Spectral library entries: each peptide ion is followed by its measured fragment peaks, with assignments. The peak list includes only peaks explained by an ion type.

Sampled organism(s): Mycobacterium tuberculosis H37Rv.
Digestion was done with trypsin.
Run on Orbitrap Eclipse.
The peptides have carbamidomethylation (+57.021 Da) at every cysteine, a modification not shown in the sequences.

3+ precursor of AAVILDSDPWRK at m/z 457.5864
1016.514: 32 y8
903.432: 44 y7
788.406: 29 y6
701.366: 4 y5
586.347: 100 y4
569.322: 6 y4-NH3
565.304: 9 y9++
508.763: 14 y8++
489.292: 6 y3
452.219: 8 y7++
440.236: 6 int. PWR
431.179: 4 int. LDSD
394.706: 14 y6++
303.213: 12 y2
293.677: 21 y4++
242.149: 10 b3
229.118: 11 int. LD
227.176: 4 int. IL
213.159: 16 int. VI
201.123: 9 int. LD-CO
199.180: 19 int. IL-CO
185.165: 40 int. VI-CO
147.113: 4 y1
143.081: 12 b2
129.101: 7 y1-H2O
115.086: 12 a2
Match probability: 99%